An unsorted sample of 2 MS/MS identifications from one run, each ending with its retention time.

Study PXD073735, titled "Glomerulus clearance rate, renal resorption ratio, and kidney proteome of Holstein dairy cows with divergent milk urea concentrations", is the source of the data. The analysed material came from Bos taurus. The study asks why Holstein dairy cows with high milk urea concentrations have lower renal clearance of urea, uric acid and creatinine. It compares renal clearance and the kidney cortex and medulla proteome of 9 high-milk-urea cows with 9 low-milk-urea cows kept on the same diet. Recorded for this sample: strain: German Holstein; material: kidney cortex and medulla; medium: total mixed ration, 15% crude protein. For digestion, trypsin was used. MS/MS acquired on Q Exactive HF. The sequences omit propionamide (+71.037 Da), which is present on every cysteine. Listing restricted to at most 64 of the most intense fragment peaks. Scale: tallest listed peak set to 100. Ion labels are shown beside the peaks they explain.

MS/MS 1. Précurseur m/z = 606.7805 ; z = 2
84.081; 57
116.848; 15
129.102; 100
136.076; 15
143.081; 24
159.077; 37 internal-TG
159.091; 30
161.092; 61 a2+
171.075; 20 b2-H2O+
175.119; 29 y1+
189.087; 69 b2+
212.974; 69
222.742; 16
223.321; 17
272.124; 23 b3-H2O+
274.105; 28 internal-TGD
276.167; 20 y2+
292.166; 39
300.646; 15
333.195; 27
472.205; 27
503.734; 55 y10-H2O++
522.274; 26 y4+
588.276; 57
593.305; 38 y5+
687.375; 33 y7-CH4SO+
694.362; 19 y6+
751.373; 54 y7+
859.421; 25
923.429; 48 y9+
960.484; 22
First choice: TSTGDGTAM(ox)VTR
Est. probability: 0.99
RT: 11.8 min

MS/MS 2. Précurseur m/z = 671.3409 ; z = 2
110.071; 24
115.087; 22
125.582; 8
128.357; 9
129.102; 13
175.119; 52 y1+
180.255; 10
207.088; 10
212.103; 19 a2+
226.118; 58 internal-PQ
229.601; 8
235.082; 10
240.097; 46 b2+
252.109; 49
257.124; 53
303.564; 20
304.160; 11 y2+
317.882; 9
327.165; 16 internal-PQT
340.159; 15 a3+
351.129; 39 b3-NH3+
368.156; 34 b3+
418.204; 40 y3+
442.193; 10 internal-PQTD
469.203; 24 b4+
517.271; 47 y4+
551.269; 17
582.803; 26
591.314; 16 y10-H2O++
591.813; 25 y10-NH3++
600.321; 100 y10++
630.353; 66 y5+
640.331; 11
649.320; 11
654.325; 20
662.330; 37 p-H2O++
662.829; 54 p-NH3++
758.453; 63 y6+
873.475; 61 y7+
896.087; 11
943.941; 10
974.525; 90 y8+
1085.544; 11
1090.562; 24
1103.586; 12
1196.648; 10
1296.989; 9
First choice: (fo)-NPQTDKLVNER
Est. probability: 0.90
RT: 27.9 min